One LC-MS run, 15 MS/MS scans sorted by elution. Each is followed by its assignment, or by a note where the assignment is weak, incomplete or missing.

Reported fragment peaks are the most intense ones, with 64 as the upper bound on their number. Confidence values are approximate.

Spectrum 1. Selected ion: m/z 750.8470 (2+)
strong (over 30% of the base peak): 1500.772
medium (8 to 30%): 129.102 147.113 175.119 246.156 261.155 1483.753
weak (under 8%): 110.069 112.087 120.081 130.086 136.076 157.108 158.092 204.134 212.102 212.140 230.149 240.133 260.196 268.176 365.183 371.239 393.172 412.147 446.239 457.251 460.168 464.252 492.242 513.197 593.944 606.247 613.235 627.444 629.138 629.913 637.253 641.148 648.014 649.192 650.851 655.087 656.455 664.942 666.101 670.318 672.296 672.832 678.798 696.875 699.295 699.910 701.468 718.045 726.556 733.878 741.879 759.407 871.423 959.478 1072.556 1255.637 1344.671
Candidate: TKTENDISVTC[+47.9847]GGK (90%)
Identified fragments:
129.102	y1-H2O
130.086	y1-NH3
147.113	y1
204.134	y2
212.140	b2-H2O
230.149	b2
261.155	y3
412.147	y4
460.168	int TEND
513.197	y5
699.295	y7

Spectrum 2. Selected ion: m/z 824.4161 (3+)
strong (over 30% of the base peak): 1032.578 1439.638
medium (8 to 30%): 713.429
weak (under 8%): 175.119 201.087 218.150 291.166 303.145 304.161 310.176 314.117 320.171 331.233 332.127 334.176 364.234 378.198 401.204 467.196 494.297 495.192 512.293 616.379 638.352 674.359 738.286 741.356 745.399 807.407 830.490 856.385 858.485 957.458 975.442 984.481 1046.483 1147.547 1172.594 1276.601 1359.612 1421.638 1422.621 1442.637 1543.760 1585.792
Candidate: SILGNM[+15.9949]LPDAMIAYLENHPPEK with an M+2 precursor (30%); alternatively NLKAGDKNVIGHNTSDPYC[+57.0215]VIR (15%)
The evidence is split between these peptides.
Identified fragments (best match):
304.161	y5^2
745.399	b7
957.458	b9
984.481	y17-NH3^2

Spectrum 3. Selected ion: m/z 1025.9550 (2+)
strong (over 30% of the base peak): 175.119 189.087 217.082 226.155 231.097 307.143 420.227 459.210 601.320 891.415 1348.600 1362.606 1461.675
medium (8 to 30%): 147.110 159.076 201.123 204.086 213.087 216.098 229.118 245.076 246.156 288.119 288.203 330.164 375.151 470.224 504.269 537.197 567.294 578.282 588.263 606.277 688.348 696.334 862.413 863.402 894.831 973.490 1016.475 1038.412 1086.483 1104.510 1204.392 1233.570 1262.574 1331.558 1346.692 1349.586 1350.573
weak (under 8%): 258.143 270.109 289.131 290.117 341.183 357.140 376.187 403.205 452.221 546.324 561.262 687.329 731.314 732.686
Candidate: SEASSQIDENQSSSPKN[+0.9840]EL (95%)
Identified fragments:
189.087	a2
217.082	b2
270.109	b3-H2O
288.119	b3
341.183	int PKN[+0.9840]
357.140	b4-H2O
375.151	b4
470.224	int PKN[+0.9840]E
504.269	y4
601.320	y5
688.348	y6
862.413	y8
1104.510	y10
1233.570	y11
1331.558	y12-NH3
1348.600	y12
1461.675	y13

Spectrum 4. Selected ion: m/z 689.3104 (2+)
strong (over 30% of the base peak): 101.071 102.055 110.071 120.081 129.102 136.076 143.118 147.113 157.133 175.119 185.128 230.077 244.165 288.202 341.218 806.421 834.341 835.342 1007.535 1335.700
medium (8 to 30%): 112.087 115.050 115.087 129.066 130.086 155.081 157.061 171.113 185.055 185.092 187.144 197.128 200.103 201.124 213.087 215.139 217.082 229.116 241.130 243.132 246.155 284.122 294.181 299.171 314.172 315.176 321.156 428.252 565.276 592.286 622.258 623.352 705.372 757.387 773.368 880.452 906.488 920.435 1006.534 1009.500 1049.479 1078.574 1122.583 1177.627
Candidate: NN[+0.9840]VEFSEESPPK (75%); alternatively N[+0.9840]NVEFSEESPPK (25%)
Same sequence; the site is what is uncertain.
Identified fragments (best match):
102.055	imm. E
120.081	imm. F
129.102	y1-H2O
130.086	y1-NH3
147.113	y1
230.077	b2
244.165	y2
341.218	y3
428.252	y4
773.368	y7
920.435	y8
1049.479	y9

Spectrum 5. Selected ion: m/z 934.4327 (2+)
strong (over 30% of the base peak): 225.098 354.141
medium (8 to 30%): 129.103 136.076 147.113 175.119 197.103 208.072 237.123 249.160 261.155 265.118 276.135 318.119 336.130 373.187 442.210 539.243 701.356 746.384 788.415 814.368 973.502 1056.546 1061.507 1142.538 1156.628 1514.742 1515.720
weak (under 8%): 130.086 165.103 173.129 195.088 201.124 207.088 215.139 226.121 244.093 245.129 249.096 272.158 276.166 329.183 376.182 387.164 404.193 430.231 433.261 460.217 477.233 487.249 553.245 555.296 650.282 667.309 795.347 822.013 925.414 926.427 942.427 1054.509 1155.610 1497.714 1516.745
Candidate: SHEPFQSIQFQYDNK (99%)
Cleavage: one end was not made by the enzyme
Identified fragments:
129.103	y1-H2O
130.086	y1-NH3
136.076	imm. Y
147.113	y1
173.129	int SI-CO
197.103	a2
201.124	int SI
207.088	b2-H2O
225.098	b2
245.129	int PF
261.155	y2
276.135	int FQ
329.183	int QSI
336.130	b3-H2O
354.141	b3
373.187	int PFQ
376.182	y3
404.193	int QFQ
460.217	int PFQS
539.243	y4
650.282	y5-NH3
667.309	y5
701.356	int PFQSIQ
795.347	b7-H2O
814.368	y6
925.414	prec-H2O^2
926.427	b8
942.427	y7
1054.509	b9
1142.538	y9
1497.714	y12-NH3
1514.742	y12

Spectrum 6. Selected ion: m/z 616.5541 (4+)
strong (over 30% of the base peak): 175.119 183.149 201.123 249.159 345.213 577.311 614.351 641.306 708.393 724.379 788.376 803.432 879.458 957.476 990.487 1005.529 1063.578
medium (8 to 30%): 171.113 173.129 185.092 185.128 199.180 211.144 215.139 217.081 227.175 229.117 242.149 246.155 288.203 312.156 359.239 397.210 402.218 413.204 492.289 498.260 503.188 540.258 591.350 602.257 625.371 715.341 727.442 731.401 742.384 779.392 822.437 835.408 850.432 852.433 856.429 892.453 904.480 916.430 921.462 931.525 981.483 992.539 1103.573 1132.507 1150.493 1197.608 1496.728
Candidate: YKQDHDAYQPLLSDYHVLEK with an M+1 precursor (25%); alternatively QIAQDSGTTTNENIDYPQQLAR (15%); alternatively YKQDHDAYQ[+0.9840]PLLSDYHVLEK (5%)
Identified fragments (best match):
402.218	b3-H2O
625.371	y5
990.487	y8
1103.573	y9

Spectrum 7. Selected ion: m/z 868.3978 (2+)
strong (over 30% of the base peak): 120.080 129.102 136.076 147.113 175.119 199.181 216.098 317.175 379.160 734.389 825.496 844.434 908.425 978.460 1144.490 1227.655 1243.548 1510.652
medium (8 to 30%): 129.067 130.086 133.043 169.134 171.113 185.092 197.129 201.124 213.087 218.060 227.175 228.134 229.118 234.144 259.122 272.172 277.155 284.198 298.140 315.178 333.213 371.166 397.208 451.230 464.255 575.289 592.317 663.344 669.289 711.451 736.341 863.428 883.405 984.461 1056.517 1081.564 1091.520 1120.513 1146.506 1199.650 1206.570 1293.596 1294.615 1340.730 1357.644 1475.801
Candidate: TNYLVC[+57.0215]TFSSQVC[+57.0215]R with an M+1 precursor (99%)
Identified fragments:
120.080	imm. F
133.043	imm. C(cam)
136.076	imm. Y
175.119	y1
216.098	b2
379.160	b3
736.341	y6
883.405	y7
984.461	y8
1144.490	y9
1243.548	y10

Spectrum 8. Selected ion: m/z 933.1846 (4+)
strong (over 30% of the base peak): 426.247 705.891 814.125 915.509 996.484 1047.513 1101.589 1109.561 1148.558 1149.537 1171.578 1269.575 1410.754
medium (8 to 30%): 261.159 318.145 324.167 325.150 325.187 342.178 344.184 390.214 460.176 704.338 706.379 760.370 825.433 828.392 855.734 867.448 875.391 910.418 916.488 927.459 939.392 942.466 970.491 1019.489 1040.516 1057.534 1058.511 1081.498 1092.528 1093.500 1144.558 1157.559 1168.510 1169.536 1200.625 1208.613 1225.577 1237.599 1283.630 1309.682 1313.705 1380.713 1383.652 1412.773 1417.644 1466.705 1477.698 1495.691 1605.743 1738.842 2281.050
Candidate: LTEAFEHVLC[+57.0215]GHTIESTEENLM[+15.9949]NSEQSSIHAAK with an M+1 precursor (85%)
Identified fragments:
324.167	y9^3
344.184	b3
426.247	y4
828.392	b7
927.459	b8
970.491	y9
1040.516	y10-NH3
1057.534	y10
1149.537	b20^2
1171.578	y11
1477.698	b13-H2O
1495.691	b13
2281.050	b20-NH3

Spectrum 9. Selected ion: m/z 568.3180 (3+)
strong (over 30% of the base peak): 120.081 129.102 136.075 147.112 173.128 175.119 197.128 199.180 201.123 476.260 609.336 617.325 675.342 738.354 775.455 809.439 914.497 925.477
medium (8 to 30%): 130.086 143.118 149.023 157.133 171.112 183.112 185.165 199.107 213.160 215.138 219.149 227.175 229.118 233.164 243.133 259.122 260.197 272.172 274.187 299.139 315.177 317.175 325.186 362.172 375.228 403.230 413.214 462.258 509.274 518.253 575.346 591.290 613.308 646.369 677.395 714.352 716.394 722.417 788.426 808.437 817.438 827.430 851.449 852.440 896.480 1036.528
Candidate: [+57.0215]-LMQLGNITSLLSDLK (70%)
Identified fragments:
129.102	y1-H2O
130.086	y1-NH3
143.118	a1
147.112	y1
171.112	b1
260.197	y2
375.228	y3
462.258	y4
575.346	y5
714.352	b6
775.455	y7
809.439	b7-H2O
827.430	b7

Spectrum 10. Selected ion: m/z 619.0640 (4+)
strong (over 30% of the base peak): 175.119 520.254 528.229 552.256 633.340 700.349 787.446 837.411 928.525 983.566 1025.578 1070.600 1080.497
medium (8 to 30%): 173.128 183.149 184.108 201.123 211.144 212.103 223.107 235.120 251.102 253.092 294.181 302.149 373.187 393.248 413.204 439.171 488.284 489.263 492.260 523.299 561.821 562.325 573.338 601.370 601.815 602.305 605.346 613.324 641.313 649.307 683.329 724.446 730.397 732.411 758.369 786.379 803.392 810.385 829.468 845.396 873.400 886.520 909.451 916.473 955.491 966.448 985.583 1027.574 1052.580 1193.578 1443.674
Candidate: FKPLSDDIISYINEHPNAGWR with an M+1 precursor (99%)
Identified fragments:
175.119	y1
302.149	y5^2
413.204	int PLSD
528.229	int PLSDD
573.338	b5
641.313	int PLSDDI
683.329	y6-NH3
700.349	y6
803.392	b7
837.411	y7
916.473	b8
966.448	y8
1080.497	y9
1193.578	y10
1443.674	y12

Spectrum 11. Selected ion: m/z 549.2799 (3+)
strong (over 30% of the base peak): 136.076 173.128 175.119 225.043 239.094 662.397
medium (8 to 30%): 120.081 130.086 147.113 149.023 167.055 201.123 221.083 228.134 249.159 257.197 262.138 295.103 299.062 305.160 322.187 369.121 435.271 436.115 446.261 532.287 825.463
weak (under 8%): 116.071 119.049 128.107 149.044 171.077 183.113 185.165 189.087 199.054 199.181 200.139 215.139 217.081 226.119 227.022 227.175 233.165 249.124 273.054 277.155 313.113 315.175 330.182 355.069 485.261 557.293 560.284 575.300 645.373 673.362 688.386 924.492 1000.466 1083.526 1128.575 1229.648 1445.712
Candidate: not identified

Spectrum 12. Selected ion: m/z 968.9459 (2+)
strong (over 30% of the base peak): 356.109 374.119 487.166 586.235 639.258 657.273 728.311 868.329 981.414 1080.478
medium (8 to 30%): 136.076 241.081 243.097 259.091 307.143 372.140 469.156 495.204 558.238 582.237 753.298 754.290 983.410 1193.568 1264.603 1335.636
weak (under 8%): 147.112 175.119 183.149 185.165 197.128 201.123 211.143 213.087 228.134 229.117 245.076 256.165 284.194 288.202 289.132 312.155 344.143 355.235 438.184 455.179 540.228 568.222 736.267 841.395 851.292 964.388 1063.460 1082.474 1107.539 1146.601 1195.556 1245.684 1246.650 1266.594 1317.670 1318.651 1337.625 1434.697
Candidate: AE[+14.0157]EEISALVIDNGSGMC[+57.0215]K (45%); alternatively AEE[+14.0157]EISALVIDNGSGMC[+57.0215]K (45%)
Same sequence; the site is what is uncertain.
Identified fragments (best match):
147.112	y1
284.194	int ALV
289.132	y2-H2O
307.143	y2
344.143	b3
438.184	y3
455.179	b4-H2O
495.204	y4
582.237	y5
639.258	y6
736.267	y7-NH3
753.298	y7
851.292	y8-NH3
868.329	y8
964.388	y9-NH3
981.414	y9
1063.460	y10-NH3
1080.478	y10
1193.568	y11
1264.603	y12

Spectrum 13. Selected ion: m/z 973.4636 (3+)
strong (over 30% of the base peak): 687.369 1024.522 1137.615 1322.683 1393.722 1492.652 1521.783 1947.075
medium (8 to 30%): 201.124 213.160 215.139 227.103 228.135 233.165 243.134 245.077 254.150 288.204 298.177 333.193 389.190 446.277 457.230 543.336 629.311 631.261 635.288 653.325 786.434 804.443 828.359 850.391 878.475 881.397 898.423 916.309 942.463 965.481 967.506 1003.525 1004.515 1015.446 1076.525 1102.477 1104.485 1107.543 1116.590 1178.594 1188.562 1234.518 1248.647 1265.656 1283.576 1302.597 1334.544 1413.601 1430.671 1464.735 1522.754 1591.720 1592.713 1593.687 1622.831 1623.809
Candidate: N[+0.9840]GDTLELHC[+57.0215]ELEKDFIGTGENVIWK (75%)
Identified fragments:
333.193	y2
446.277	y3
631.261	b6
828.359	b14^2
881.397	b8
1003.525	y9
1116.590	y10
1265.656	y21^2
1283.576	b11

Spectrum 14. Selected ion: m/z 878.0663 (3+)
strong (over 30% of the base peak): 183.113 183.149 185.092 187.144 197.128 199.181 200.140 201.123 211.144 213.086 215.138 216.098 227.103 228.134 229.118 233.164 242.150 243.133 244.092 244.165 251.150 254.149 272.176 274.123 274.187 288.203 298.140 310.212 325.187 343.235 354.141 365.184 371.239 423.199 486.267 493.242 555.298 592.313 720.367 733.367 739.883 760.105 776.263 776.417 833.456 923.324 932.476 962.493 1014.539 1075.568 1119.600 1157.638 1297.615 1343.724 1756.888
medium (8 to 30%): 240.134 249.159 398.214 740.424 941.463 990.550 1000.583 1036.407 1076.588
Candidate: DTHFC[+57.0215]DFINNEYLEIQVQSMK with an M+1 precursor (85%); alternatively DTHFC[+57.0215]DFINN[+0.9840]EYLEIQVQSMK (10%)
Either deamidation, or the instrument picked a heavier isotope.
Identified fragments (best match):
354.141	b3
365.184	y3
493.242	y4
592.313	y5
720.367	y6
776.263	b6
833.456	y7
923.324	b7
962.493	y8
1036.407	b8
1075.568	y9

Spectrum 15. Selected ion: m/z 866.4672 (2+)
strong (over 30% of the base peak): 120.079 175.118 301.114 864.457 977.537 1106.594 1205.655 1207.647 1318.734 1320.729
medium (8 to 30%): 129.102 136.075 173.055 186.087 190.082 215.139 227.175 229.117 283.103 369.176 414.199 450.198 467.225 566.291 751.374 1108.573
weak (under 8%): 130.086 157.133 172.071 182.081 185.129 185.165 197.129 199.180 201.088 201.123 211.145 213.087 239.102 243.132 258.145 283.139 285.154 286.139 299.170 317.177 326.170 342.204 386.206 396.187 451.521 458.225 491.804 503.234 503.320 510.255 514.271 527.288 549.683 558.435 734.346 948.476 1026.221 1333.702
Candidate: N[+0.9840]GQILVELINAVYER (90%); alternatively NGQ[+0.9840]ILVELINAVYER (5%)
Same sequence; the site is what is uncertain.
Identified fragments (best match):
136.075	imm. Y
173.055	b2
175.118	y1
186.087	int GQ
199.180	int IL-CO
201.123	int VE-CO
215.139	int EL-CO
227.175	int IL
229.117	int VE
243.132	int EL
283.103	b3-H2O
285.154	int NAV
299.170	int GQI
301.114	b3
342.204	int LVE
396.187	b4-H2O
414.199	b4
450.198	y3-NH3
467.225	y3
510.255	b5-NH3
527.288	b5
566.291	y4
734.346	y6-NH3
751.374	y6
864.457	y7
977.537	y8
1106.594	y9
1205.655	y10
1318.734	y11

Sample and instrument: Sample: Schistosoma mansoni. The sample: material: male posterior third (back end); time: adult, 45 days after mouse infection; sex: male. The digestion used trypsin.